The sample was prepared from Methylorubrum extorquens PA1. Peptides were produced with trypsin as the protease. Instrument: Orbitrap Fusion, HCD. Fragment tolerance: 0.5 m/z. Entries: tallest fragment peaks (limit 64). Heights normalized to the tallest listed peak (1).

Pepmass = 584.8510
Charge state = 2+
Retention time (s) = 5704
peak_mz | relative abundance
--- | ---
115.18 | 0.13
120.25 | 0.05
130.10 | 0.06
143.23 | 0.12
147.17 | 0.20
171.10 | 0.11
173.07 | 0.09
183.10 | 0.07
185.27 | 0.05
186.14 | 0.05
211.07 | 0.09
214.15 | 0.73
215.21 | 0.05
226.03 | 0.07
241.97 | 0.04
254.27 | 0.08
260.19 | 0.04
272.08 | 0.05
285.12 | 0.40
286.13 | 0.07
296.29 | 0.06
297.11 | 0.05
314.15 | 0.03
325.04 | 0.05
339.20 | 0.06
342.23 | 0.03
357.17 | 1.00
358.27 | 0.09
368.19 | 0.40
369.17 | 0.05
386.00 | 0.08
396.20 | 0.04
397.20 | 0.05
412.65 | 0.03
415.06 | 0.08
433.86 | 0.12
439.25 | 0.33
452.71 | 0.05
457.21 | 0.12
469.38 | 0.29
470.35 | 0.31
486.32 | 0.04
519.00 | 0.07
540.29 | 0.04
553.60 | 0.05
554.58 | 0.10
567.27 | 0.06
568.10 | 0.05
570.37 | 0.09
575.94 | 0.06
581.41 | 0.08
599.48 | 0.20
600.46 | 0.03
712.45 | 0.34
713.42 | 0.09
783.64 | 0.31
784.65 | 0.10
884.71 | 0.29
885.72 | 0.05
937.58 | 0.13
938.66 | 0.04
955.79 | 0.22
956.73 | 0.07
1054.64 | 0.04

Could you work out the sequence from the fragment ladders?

Neutral precursor mass: 1167.687 Da, from m/z 584.8510 at charge 2+.

y ladder as read from the C-terminus, with water plus a proton (19.018) as the base:
y1 147.17: +128.15 = K/Q
y2 260.19: +113.02 = L/I
y3 357.17: +96.98 = P
y4 470.35: +113.18 = L/I
y5 599.48: +129.13 = E
y6 712.45: +112.97 = L/I
y7 783.64: +71.19 = A
y8 884.71: +101.07 = T
y9 955.79: +71.08 = A
y10 1054.64: +98.85 = V
Last y ion to MH+: 114.05 = maybe N, or G + G

b-ion series, N-terminus onward, starting at 1.007 (a proton):
b(n) 115.18: +114.17 = maybe N, or G + G
b(n) 214.15: +98.97 = V
b(n) 285.12: +70.97 = A
b(n) 457.21: +172.09 = a gap that could be A + T, or D + G
b(n) 570.37: +113.16 = L/I

Partial sequence: (114.17 Da)VATALELPL(K/Q). Any L could be I.

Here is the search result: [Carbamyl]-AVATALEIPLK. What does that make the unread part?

114.17 Da is [Carbamyl]-A, whose residues add up to 114.043.
The peptide's calculated mass is 1167.686 Da.

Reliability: fairly confident
Assignments:
| m/z | ion |
|---|---|
| 147.17 | y1 +K |
| 260.19 | y2 +L |
| 357.17 | y3 +P |
| 470.35 | y4 +I |
| 599.48 | y5 +E |
| 712.45 | y6 +L |
| 783.64 | y7 +A |
| 884.71 | y8 +T |
| 955.79 | y9 +A |
| 1054.64 | y10 +V |
| 115.18 | b1 +[Carbamyl]-A |
| 214.15 | b2 +V |
| 285.12 | b3 +A |
| 457.21 | b5 +TA |
| 570.37 | b6 +L |
| 130.10 | y1-NH3 |
| 339.20 | y3-H2O |
| 581.41 | y5-H2O |
| 433.86 | y8-H2O++ |
| 937.58 | y9-H2O |
| 469.38 | y9-H2O++ |
| 368.19 | b4-H2O |
| 439.25 | b5-H2O |
| 186.14 | a2 |
| 575.94 | parent-H2O++ |
| 369.17 | b4-H2O 13C |
| 600.46 | y5 13C |
| 713.42 | y6 13C |
| 784.65 | y7 13C |
| 885.72 | y8 13C |
| 956.73 | y9 13C |